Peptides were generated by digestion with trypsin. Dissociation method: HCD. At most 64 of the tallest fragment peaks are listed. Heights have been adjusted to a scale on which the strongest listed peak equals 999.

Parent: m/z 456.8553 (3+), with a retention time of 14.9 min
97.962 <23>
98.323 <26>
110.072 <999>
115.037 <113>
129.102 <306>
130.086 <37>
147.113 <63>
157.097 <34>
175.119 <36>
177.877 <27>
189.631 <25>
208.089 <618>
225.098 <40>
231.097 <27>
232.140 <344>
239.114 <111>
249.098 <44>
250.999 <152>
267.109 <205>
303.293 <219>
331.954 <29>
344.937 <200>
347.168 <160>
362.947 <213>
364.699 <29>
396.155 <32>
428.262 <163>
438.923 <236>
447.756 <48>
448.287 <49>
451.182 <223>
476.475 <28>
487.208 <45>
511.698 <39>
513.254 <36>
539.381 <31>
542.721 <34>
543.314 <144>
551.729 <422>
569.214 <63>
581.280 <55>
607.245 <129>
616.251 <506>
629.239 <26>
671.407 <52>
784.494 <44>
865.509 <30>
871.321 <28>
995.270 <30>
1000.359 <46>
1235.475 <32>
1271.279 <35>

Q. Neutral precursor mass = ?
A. It is 1367.544 Da, since (m/z − 1.00728) × 3 gives that value.

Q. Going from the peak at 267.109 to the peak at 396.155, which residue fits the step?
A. The step is 129.046; glutamate (E) has residue mass 129.043 and matches it.

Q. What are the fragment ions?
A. 175.119 [y1 +R]; 232.140 [y2 +G]; 347.168 [y3 +N(+0.98)]; 581.280 [y5 +PH]; 487.208 [y8^2+ +C(+45.99)SR]; 551.729 [y9^2+ +E]; 616.251 [y10^2+ +E]; 267.109 [b2 +HE]; 396.155 [b3 +E]; 511.698 [b8^2+]; 569.214 [b9^2+ +N(+0.98)]; 542.721 [y9-18^2+]; 607.245 [y10-18^2+]; 249.098 [b2-18]; 239.114 [a2]; 451.182 [precursor-17^3+]; 110.072 [imm. H]

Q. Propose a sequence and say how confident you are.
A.
1) HEEC(+45.99)SRPHN(+0.98)GR (confidence 99%)

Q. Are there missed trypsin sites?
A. No missed sites.

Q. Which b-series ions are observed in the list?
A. b2, b3, b8 and b9.

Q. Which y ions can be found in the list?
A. y1, y2, y3, y5, y8, y9 and y10.

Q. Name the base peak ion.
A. The peak at m/z 110.072 is the ion imm. H, which here means the immonium ion of histidine.